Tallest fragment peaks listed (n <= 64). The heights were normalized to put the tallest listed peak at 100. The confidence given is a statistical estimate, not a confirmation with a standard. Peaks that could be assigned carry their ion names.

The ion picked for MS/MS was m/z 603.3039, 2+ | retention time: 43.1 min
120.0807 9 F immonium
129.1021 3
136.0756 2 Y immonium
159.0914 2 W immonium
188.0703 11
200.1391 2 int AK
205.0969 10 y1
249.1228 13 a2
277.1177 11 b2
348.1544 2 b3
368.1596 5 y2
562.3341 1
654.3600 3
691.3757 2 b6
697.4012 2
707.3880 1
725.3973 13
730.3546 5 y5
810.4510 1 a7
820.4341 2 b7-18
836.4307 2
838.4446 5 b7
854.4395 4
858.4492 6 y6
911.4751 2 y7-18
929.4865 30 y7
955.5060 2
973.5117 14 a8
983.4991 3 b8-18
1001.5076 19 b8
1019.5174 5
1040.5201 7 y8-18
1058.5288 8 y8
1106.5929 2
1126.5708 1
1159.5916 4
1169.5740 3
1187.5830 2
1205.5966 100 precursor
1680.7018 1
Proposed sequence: FEAKKSFYW (99%)
Chemical formula: C61H80N12O14; Precursor error: +1.3 ppm; Share of listed intensity explained: 81%; Cleavages seen: 7 of 8; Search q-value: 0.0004; Protein match: Squalene monooxygenase (SQLE, Q14534); Residues: 448-456; Taxon: Homo sapiens; Precursor neutral mass: 1204.593 Da

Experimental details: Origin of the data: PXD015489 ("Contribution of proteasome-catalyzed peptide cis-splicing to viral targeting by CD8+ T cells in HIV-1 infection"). The sample originates from Homo sapiens. Cells lysed, HLA-I complexes immunoprecipitated with W6/32, peptides acid-eluted, RP-HPLC fractionated (odd/even pools without beta2-microglobulin), label-free LC-MS/MS on Orbitrap Fusion Lumos with de novo sequencing. Experimental condition: strain: C8166; material: T cell line cells; treatment: uninfected; extract: HLA class I-bound peptides (W6/32 immunoprecipitation). Data were acquired on peptides that had not been treated with a protease. Instrument used: Orbitrap Fusion Lumos.